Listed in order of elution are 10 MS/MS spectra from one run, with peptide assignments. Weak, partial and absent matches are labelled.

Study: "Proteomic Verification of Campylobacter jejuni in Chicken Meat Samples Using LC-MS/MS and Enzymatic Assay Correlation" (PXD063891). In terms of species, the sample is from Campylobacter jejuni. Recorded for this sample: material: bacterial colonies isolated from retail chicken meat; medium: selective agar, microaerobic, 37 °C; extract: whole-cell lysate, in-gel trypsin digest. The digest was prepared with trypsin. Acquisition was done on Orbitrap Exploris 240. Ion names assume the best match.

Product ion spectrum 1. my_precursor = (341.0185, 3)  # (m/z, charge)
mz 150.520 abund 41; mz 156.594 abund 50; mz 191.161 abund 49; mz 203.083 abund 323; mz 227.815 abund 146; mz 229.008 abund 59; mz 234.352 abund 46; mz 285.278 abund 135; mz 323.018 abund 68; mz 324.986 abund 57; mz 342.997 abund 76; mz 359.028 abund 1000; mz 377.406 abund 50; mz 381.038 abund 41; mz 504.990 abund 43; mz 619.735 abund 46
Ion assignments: none made
First choice: none found
Precursor neutral mass: 1020.034 Da

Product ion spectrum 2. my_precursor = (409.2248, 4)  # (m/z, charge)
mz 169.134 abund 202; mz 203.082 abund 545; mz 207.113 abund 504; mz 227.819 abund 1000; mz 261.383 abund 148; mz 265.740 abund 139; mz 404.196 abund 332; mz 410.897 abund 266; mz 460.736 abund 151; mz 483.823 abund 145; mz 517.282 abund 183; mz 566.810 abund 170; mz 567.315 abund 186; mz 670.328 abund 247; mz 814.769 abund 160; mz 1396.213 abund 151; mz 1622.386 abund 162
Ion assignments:
* 670.328 = y6
* 404.196 = y7(2+) +H
* 460.736 = y8(2+) +L
* 517.282 = y9(2+) +I
* 566.810 = y10(2+) +V
* 207.113 = a2
* 567.315 = y10(2+) 13C
First choice: AYGIPVILHTDHAAR (90%)
Mods: none
Intensity explained: 38%
Precursor neutral mass: 1632.870 Da

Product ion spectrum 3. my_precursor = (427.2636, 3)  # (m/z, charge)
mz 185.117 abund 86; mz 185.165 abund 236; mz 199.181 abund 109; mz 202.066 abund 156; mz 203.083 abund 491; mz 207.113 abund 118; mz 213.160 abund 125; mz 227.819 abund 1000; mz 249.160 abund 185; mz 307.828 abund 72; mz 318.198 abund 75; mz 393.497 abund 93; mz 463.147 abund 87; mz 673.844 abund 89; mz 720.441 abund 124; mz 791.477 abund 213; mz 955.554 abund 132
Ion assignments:
* 720.441 = y6
* 791.477 = y7 +A
* 213.160 = b2 +VL
* 185.165 = a2
First choice: VLIYAFANLKK (90%)
Mods: none
Intensity explained: 21%
Precursor neutral mass: 1278.769 Da

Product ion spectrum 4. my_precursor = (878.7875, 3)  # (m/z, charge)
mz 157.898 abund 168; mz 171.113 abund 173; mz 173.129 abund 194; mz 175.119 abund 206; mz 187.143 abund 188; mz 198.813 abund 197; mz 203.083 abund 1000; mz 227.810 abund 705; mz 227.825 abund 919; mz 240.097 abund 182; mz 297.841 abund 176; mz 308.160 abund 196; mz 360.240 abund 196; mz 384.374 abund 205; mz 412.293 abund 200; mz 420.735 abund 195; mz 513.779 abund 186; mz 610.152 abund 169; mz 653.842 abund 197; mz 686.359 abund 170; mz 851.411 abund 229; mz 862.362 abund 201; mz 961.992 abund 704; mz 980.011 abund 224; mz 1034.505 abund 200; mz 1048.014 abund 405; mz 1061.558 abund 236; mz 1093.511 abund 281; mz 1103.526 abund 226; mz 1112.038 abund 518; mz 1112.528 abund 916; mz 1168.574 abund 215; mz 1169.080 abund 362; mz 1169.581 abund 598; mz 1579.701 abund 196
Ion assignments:
* 175.119 = y1 +R
* 1093.511 = y9
* 1112.038 = y20(2+)
* 1168.574 = y21(2+) +I
* 171.113 = b2 +GI
* 412.293 = b4 +KI
* 1103.526 = y20-NH3(2+)
* 1169.080 = y21(2+) 13C
* 1169.581 = y21(2+) 13C2
First choice: GIKIEGDIGRGAFINPNMLENYGR (60%)
Precursor neutral mass: 2633.341 Da

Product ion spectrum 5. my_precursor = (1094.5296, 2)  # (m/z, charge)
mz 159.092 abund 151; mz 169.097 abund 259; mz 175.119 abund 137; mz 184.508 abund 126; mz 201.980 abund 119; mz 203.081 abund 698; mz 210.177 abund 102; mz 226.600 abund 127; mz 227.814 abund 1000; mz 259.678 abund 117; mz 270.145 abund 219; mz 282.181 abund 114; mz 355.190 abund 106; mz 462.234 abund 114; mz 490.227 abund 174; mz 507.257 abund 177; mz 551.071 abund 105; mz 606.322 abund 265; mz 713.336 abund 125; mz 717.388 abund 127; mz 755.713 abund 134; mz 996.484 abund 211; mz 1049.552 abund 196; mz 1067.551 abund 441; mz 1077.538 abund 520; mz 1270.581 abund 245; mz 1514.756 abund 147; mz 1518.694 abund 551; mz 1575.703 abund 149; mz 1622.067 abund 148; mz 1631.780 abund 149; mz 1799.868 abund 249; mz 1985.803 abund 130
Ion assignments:
* 175.119 = y1 +R
* 1270.581 = y10
* 1518.694 = y12 +TF
* 1631.780 = y13 +I
* 1799.868 = y15 +PA
* 270.145 = b3-H2O
* 282.181 = int. PAI
First choice: SSITPAITFNNTDDYYLPR (90%)
Mods: none
Intensity explained: 22%
Precursor neutral mass: 2187.045 Da

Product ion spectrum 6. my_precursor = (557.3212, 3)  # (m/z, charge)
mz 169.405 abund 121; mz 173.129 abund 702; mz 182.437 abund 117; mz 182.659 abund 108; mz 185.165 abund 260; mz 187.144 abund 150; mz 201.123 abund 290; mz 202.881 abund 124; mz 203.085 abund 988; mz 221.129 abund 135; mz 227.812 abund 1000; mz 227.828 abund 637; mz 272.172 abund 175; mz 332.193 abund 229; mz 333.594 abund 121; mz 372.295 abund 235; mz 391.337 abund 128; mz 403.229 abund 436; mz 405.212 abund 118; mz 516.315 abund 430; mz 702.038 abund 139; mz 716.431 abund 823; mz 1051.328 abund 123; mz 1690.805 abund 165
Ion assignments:
* 332.193 = y3 +GQK
* 403.229 = y4 +A
* 516.315 = y5 +I
* 716.431 = y7 +SL
* 185.165 = a2
First choice: VLQNVADTISLIAGQK (90%)
Mods: none
Intensity explained: 28%
Precursor neutral mass: 1668.942 Da

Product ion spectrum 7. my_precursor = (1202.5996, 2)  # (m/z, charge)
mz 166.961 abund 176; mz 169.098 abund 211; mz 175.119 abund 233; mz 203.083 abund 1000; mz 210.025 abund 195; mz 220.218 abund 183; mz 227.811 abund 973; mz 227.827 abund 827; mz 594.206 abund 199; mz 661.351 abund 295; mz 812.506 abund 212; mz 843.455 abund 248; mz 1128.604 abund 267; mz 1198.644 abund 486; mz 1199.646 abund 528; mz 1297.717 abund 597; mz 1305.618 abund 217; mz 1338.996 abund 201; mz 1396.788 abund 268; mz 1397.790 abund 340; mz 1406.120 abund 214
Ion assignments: none made
First choice: unknown
Precursor neutral mass: 2403.185 Da

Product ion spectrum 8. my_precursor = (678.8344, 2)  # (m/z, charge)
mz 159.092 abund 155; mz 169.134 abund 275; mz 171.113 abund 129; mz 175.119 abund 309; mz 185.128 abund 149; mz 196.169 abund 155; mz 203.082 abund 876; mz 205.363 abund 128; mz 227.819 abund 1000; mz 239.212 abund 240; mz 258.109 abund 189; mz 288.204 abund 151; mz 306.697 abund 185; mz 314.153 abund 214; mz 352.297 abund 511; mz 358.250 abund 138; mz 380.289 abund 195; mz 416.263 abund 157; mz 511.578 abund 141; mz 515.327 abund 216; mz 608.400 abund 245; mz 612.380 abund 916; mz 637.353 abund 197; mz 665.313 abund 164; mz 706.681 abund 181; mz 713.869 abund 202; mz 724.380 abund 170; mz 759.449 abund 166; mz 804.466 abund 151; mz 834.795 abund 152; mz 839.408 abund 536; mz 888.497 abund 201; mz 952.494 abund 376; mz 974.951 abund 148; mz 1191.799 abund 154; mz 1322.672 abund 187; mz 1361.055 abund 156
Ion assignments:
* 175.119 = y1 +R
* 637.353 = y5
* 724.380 = y6 +S
* 839.408 = y7 +D
* 952.494 = y8 +L
* 258.109 = b3 +AGE
First choice: AGEFLDSFLAMR (98%)
Mods: none
Intensity explained: 18%
Precursor neutral mass: 1355.654 Da

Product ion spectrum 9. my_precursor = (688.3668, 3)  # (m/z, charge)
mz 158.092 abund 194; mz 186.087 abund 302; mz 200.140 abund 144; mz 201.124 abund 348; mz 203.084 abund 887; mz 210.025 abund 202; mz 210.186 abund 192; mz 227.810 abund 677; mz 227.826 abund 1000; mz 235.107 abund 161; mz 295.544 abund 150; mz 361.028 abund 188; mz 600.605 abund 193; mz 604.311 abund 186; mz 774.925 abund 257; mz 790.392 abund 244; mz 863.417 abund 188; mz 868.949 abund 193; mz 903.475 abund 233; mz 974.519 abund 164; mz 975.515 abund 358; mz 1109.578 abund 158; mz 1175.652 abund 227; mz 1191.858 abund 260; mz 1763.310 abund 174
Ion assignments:
* 790.392 = y7
* 903.475 = y8 +L
* 974.519 = y9 +A
* 186.087 = b2 +NA
* 604.311 = b6
* 863.417 = b8 +MQ
* 200.140 = y2-H2O
* 201.124 = y2-NH3
* 158.092 = a2
First choice: NAAYLAMQILALNDETLAK (90%)
Mods: none
Intensity explained: 28%
Precursor neutral mass: 2062.079 Da

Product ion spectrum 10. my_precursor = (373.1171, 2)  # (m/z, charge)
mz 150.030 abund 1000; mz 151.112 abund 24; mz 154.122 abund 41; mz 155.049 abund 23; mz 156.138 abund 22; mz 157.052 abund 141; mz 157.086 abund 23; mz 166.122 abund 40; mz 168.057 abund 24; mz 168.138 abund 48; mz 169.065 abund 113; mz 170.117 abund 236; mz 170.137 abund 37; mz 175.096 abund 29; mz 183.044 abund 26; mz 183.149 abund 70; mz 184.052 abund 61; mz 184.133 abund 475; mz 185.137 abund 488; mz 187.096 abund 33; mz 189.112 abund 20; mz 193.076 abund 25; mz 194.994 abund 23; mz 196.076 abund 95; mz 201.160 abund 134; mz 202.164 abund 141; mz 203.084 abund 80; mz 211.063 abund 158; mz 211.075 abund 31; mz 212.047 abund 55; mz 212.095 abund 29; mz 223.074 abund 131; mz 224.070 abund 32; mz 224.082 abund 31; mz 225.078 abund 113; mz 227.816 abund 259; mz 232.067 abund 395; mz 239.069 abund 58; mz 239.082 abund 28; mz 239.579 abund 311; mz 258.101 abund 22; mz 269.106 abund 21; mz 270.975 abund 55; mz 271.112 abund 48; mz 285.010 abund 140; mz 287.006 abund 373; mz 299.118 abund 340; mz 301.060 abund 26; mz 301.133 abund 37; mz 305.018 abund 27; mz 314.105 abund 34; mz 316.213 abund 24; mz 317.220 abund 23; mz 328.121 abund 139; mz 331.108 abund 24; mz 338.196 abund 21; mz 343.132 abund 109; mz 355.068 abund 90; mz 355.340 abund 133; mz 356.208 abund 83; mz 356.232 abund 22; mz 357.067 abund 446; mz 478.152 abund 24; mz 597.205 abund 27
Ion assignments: none made
First choice: not identified
Precursor neutral mass: 744.220 Da